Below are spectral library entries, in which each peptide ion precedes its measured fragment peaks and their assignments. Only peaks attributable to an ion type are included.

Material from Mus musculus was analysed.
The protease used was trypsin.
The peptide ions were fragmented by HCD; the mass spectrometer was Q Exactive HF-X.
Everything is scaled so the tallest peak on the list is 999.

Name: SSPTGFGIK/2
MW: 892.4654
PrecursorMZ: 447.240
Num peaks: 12
70.066 604 imm(P)
84.081 236 imm(K-NH3)
86.097 713 imm(L/I)
120.081 277 imm(F)
129.102 463 y(1)-H2O
147.076 701 a(2)
147.113 263 y(1)
175.072 342 b(2)
360.207 999 y(7)²⁺
521.306 169 y(5)
622.352 219 y(6)
719.411 202 y(7)
How sure: confident, 99%

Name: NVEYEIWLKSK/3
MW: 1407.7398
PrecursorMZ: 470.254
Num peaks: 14
102.055 137 imm(E)
129.102 786 y(1)-H2O
130.086 208 y(1)-NH3
136.076 999 imm(Y)
147.112 295 y(1)
159.091 219 imm(W)
186.124 712 a(2)
214.119 125 b(2)
234.145 165 y(2)
362.239 137 y(3)
475.324 206 y(4)
661.402 347 y(5)
774.478 162 y(6)
903.527 139 y(7)
How sure: confident, 99%

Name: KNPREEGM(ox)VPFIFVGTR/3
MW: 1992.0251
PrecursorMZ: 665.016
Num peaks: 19
175.119 118 y(1)
217.134 157 int PF-CO
245.128 146 int PF
432.257 128 y(4)
468.770 203 y(8)²⁺
479.724 270 b(8)²⁺
529.260 152 b(9)²⁺
579.326 385 y(5)
692.404 385 y(6)
839.484 258 y(7)
843.950 108 y(15)-CH4SO²⁺
844.452 153 y(15)-CH4SO²⁺ 13C
875.954 183 y(15)²⁺
900.961 88 b(16)-H2O²⁺
932.978 90 y(16)²⁺
936.530 999 y(8)
958.451 107 b(8)
1029.513 169 a(9)
1057.510 201 b(9)
How sure: confident, 99%